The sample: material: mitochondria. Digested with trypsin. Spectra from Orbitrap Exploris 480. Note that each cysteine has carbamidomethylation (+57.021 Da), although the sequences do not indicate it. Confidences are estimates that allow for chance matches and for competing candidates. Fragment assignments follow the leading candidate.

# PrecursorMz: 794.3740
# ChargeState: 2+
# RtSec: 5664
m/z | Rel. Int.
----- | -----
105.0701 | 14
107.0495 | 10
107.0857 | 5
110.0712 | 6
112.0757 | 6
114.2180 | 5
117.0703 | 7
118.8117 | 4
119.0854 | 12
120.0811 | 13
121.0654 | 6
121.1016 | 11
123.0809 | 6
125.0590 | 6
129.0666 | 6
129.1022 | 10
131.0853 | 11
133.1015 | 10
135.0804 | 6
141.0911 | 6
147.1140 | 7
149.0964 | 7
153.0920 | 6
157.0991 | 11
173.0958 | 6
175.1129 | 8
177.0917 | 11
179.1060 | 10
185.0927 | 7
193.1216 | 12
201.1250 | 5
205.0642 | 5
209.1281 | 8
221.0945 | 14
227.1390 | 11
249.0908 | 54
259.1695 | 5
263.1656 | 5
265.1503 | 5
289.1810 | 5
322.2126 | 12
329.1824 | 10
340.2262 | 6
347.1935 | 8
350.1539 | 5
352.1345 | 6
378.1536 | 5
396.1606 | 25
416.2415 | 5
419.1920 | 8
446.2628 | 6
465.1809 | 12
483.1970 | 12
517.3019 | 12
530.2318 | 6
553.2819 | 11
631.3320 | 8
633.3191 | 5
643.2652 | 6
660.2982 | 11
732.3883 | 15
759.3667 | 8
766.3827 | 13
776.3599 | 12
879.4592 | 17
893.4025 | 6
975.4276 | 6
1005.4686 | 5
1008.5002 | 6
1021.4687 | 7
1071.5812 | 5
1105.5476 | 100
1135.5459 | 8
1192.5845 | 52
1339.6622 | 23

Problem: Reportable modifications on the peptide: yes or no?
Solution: Yes. To report: oxidation on M1.

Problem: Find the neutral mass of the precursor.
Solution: It comes to 1586.733 Da, via (m/z − 1.00728) × 2.

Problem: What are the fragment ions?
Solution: {"imm F": 120.0811, "y1-H2O": 129.1022, "y1": 147.1140, "b2-CH4SO": 185.0927, "y2-NH3": 201.1250, "a2": 221.0945, "b2": 249.0908, "y3-H2O": 329.1824, "y3": 347.1935, "b3-H2O": 378.1536, "b3": 396.1606, "b4-CH4SO": 419.1920, "y4": 446.2628, "b4-H2O": 465.1809, "b4": 483.1970, "y5": 517.3019, "y10^2": 553.2819, "y6": 631.3320, "int. PEFTNA": 660.2982, "y7": 732.3883, "y8": 879.4592, "b8-CH4SO": 893.4025, "y9": 1008.5002, "y10": 1105.5476, "y11": 1192.5845, "y12": 1339.6622}

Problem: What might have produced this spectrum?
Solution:
#1 M(ox)TFSPEFTNAVEAK (high, 99%)